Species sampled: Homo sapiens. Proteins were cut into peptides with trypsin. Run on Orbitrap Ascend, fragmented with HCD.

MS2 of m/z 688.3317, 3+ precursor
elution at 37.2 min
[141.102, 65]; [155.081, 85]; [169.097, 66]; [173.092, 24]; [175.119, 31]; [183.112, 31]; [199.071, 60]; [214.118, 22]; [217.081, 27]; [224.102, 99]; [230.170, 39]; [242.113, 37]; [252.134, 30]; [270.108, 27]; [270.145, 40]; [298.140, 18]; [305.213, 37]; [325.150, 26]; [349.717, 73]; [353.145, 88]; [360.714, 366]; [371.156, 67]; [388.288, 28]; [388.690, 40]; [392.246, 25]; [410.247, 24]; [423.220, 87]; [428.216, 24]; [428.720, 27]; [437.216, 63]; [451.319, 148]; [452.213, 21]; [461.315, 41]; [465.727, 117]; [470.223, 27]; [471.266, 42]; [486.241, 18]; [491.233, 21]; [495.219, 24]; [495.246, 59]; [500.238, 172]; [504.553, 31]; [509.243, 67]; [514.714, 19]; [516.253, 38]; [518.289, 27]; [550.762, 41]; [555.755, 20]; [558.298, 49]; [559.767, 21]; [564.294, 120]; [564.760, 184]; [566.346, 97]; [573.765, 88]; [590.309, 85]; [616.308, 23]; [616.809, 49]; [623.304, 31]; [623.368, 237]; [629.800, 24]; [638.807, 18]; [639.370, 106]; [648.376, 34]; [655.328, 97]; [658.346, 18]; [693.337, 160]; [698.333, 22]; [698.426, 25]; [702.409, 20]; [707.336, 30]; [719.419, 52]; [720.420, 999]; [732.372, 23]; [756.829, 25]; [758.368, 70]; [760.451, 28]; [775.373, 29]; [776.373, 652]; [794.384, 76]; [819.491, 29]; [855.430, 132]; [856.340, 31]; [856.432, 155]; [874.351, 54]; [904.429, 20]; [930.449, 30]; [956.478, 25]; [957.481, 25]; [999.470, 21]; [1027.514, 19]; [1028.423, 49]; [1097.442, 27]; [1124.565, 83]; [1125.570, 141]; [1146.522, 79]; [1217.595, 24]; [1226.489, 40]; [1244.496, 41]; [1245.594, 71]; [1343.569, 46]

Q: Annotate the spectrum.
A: 155.081: internal-PG, 199.071: internal-SE-H2O, 217.081: internal-SE, 224.102: internal-PGS-H2O, 242.113: internal-PGS, 270.108: internal-PGD, 305.213: intact tag, 360.714: y4^2, 371.156: internal-PGSE, 392.246: b1, 410.247: y5^2, 451.319: y1, 470.223: internal-PGSEV, 518.289: y7^2, 564.294: b3, 566.346: y2, 623.368: y3, 693.337: b4, 702.409: y4-H2O, 720.420: y4, 776.373: b5-H3PO4, 819.491: y5, 856.340: b5-H2O, 874.351: b5, 930.449: b7-H3PO4, 1028.423: b7, 1097.442: b8-H2O, 1146.522: b9-H3PO4, 1226.489: b9-H2O, 1244.496: b9, 1245.594: b10-H3PO4, 1343.569: b10

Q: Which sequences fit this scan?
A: [TMTpro]-SGDET[Phospho]PGSEVPGDK[TMTpro], probability 99%